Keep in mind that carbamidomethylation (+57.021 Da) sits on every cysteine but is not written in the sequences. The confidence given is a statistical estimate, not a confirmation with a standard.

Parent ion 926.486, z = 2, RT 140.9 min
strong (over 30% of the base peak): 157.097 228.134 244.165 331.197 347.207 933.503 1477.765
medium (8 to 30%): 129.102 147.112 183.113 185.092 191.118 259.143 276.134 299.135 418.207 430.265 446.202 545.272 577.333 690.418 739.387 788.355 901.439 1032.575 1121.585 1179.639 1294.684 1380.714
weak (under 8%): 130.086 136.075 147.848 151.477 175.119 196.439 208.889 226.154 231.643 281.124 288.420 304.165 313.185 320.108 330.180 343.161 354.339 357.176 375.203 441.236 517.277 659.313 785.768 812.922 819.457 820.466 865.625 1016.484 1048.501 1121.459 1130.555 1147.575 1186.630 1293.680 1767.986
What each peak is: a2 = 129.102; y1-NH3 = 130.086; y1 = 147.112; b2 = 157.097; int(PS) = 185.092; y2-H2O = 226.154; b3 = 228.134; y2 = 244.165; int(GAF) = 276.134; int(PSN-H2O) = 281.124; int(PSN) = 299.135; y3-H2O = 313.185; y3 = 331.197; int(VNE) = 343.161; a4 = 347.207; int(NEI) = 357.176; b4 = 375.203; y4 = 430.265; int(FPSN) = 446.202; int(PSNFV) = 545.272; y5 = 577.333; int(PSNFVN) = 659.313; y6 = 690.418; y13²⁺ = 739.387; y14²⁺ = 812.922; y7 = 819.457; y8 = 933.503; b10-NH3 = 1016.484; y9 = 1032.575; y10 = 1179.639; y11 = 1293.680; y12 = 1380.714; y13 = 1477.765
Top hit: VGAFPSNFVNEIFVSPK - secure
Mods: none
Elemental formula: C88H130N20O24
Calculated mass: 1850.9567 Da
Share of listed intensity explained: 75%
Bonds covered: 15 of 16
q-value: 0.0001
Source protein: SH3 domain containing 21 (sh3d21, A0A671XES5)
Residues: 163-179
Precursor neutral mass: 1850.957 Da
Order taken from the database: V1-G2

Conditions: Sample origin: Sparus aurata. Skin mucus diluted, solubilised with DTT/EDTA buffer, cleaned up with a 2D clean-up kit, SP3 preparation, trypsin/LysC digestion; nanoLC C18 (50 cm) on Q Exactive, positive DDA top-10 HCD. Sample conditions: material: skin mucus; treatment: hypoxia. The protease used was trypsin. What were the spectra measured on? Q Exactive.